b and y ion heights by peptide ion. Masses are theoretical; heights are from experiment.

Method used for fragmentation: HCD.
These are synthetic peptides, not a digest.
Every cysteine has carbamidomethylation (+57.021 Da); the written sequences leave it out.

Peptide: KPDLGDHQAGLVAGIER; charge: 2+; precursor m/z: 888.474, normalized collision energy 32
175.119: 20.1 (y1)
226.155: 10.1 (b2)
304.162: 6.2 (y2)
341.182: 12.5 (b3)
454.266: 9.3 (b4)
474.267: 10.9 (y4)
545.304: 19.2 (y5)
575.820: 9.6 (y11++)
626.314: 33.3 (b6)
644.373: 10.9 (y6)
651.844: 6.6 (b13++)
661.844: 5.2 (y13++)
718.386: 36.2 (y14++)
763.373: 13.7 (b7)
775.900: 34.1 (y15++)
814.478: 25.9 (y8)
824.426: 100.0 (y16++)
885.515: 46.8 (y9)
891.432: 9.8 (b8)
962.469: 8.2 (b9)
1013.574: 28.6 (y10)
1150.633: 78.1 (y11)
1231.643: 6.2 (b12)
1265.660: 10.2 (y12)
1302.680: 8.1 (b13)
1322.681: 30.4 (y13)
1435.765: 25.2 (y14)
1550.792: 17.5 (y15)
1601.828: 6.2 (b16)
1647.845: 8.1 (y16)

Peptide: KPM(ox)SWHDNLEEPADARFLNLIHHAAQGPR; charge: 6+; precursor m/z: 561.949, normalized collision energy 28
136.589: 1.0 (y2++)
175.119: 11.4 (y1)
226.155: 3.5 (b2)
272.172: 7.6 (y2)
329.193: 32.5 (y3)
368.696: 45.1 (y7++)
392.184: 3.9 (b6++)
437.226: 77.6 (y8++)
449.697: 17.0 (b7++)
457.252: 29.1 (y4)
493.768: 20.2 (y9++)
506.719: 87.9 (b8++)
528.289: 25.7 (y5)
550.310: 9.1 (y10++)
563.261: 73.3 (b9++)
567.653: 40.9 (y15+++)
599.326: 53.9 (y6)
605.996: 49.1 (y16+++)
607.331: 12.8 (y11++)
627.782: 82.2 (b10++)
629.675: 38.7 (y17+++)
662.026: 100.0 (y18+++)
680.979: 4.5 (b17+++)
692.304: 68.1 (b11++)
705.040: 10.0 (y19+++)
718.674: 4.5 (b18+++)
736.385: 56.8 (y7)
748.054: 3.2 (y20+++)
756.688: 17.0 (b19+++)
783.361: 5.8 (b6)
794.383: 5.1 (b20+++)
833.862: 7.2 (b14++)
850.976: 2.7 (y15++)
873.444: 14.2 (y8)
898.388: 4.4 (b7)
1134.529: 4.3 (b19++)

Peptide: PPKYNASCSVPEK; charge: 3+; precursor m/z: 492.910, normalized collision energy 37
147.113: 16.9 (y1)
187.108: 1.6 (y3++)
195.113: 1.4 (b2)
276.155: 10.7 (y2)
300.661: 0.8 (b5++)
323.208: 4.0 (b3)
336.179: 1.1 (b6++)
360.173: 2.0 (y6++)
373.208: 100.0 (y3)
379.695: 2.1 (b7++)
459.711: 0.9 (b8++)
472.277: 6.5 (y4)
486.271: 2.1 (b4)
559.309: 8.7 (y5)
600.314: 4.6 (b5)
641.808: 1.4 (y11++)
671.351: 3.9 (b6)
690.335: 2.2 (y12++)
719.339: 9.8 (y6)
758.383: 4.8 (b7)
806.371: 6.2 (y7)
877.408: 1.7 (y8)
918.414: 1.0 (b8)
991.451: 2.3 (y9)
1005.446: 3.1 (b9)
1104.514: 1.5 (b10)
1154.515: 3.5 (y10)

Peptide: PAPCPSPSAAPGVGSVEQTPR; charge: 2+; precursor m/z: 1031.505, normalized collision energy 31
169.097: 8.8 (b2)
175.119: 3.6 (y1)
266.150: 1.9 (b3)
272.172: 3.6 (y2)
373.219: 2.5 (y3)
426.181: 16.7 (b4)
501.278: 4.5 (y4)
563.796: 3.4 (y11++)
610.265: 9.1 (b6)
630.321: 4.8 (y5)
726.876: 9.3 (y15++)
818.918: 39.2 (y17++)
865.387: 3.3 (b9)
873.442: 11.7 (y8)
898.933: 12.2 (y18++)
936.424: 8.5 (b10)
947.460: 100.0 (y19++)
982.978: 12.9 (y20++)
1029.532: 4.0 (y10)
1126.585: 65.0 (y11)
1189.567: 2.9 (b13)
1197.622: 17.3 (y12)
1268.659: 5.1 (y13)
1355.691: 4.1 (y14)
1452.744: 38.9 (y15)
1539.776: 4.9 (y16)
1636.829: 45.1 (y17)

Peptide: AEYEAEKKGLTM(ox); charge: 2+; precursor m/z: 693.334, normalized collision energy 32
166.053: 42.7 (y1)
201.087: 100.0 (b2)
267.101: 47.3 (y2)
364.150: 49.9 (b3)
437.206: 6.2 (y4)
447.242: 19.3 (y8++)
493.193: 22.9 (b4)
511.763: 16.9 (y9++)
564.230: 8.6 (b5)
565.301: 26.3 (y5)
593.295: 96.8 (y10++)
657.816: 12.3 (y11++)
822.439: 33.8 (y7)
893.476: 69.5 (y8)
949.463: 9.7 (b8)
1006.484: 7.2 (b9)
1022.519: 34.7 (y9)
1119.568: 16.7 (b10)
1185.582: 18.3 (y10)
1220.616: 4.5 (b11)